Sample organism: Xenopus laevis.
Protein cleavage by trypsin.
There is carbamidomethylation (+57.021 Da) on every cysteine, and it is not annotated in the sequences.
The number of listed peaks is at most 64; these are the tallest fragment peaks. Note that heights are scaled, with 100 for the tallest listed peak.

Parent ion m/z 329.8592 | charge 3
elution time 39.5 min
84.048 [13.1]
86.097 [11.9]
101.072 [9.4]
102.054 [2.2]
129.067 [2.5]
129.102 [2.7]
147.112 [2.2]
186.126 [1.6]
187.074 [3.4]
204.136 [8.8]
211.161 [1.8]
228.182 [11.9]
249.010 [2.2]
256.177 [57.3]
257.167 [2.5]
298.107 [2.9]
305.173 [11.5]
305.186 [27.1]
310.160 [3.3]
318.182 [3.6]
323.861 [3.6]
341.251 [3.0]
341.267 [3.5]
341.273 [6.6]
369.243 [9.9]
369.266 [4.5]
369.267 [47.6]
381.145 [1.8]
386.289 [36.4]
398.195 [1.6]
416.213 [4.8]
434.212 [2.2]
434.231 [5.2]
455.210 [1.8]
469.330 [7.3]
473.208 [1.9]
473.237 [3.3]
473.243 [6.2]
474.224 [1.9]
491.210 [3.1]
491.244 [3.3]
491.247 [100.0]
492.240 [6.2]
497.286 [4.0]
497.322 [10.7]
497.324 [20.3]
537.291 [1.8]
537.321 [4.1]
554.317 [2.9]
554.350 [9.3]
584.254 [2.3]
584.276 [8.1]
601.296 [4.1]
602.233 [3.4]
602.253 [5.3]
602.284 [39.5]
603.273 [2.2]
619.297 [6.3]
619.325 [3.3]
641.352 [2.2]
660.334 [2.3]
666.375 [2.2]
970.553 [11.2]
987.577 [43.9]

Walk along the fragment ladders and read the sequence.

For the precursor at m/z 329.8592 in charge state 3+, the neutral mass is 986.556 Da.

The y-ion series, read from the C-terminus, with a start of 19.018 (water plus a proton):
y1 147.112: +128.094 = K
y2 204.136: +57.024 = G
y3 305.186: +101.050 = T
y4 434.231: +129.045 = E
y5 491.247: +57.016 = G
y6 619.297: +128.050 = Q
Last y -> MH+ (whole peptide): 368.27 = an open gap

b ladder, read from the N-terminal end, beginning with a proton (1.007):
b2 256.177: +255.170 = a gap that could be R + V
b3 369.266: +113.089 = L/I
b4 497.322: +128.056 = Q
b5 554.350: +57.028 = G

Partial sequence: [255.170]LQGETGK. I and L are not distinguished.

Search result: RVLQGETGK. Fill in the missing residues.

RV accounts for the 255.170 gap (calc. 255.170).
The peptide's calculated mass is 986.551 Da.

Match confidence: 0.99
Assignments: [(86.097, "L/I immonium"), (101.072, "Q immonium"), (102.054, "E immonium"), (129.102, "y1-H2O"), (147.112, "y1"), (186.126, "y2-H2O"), (187.074, "int GE"), (204.136, "y2"), (228.182, "a2"), (256.177, "b2"), (305.186, "y3"), (310.160, "y6^2"), (323.861, "p-H2O^3"), (341.267, "a3"), (369.266, "b3"), (416.213, "y4-H2O"), (434.231, "y4"), (469.330, "a4"), (473.237, "y5-H2O"), (474.224, "y5-NH3"), (491.247, "y5"), (497.322, "b4"), (537.321, "b5-NH3"), (554.350, "b5"), (601.296, "y6-H2O"), (602.284, "y6-NH3"), (619.297, "y6"), (666.375, "b6-NH3"), (987.577, "p")]